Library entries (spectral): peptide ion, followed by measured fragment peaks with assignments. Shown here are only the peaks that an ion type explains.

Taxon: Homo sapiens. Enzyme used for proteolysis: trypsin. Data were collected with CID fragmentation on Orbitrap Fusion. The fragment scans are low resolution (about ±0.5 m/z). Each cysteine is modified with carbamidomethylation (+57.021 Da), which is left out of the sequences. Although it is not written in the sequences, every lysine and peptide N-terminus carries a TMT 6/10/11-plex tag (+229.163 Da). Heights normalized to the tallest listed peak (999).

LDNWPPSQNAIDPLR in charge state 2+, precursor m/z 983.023
385.20	941	y3
386.19	228	y3 M+1
458.19	446	b2
572.36	274	b3
730.44	398	a4
758.47	722	b4
759.38	393	b4 M+1
974.51	382	precursor-H2O²⁺
1110.66	165	y10
1207.69	938	y11
1208.67	635	y11 M+1
1465.75	141	b11
1580.93	999	b12
1581.87	755	b12 M+1
1622.87	162	y14
Confidence: high, 99%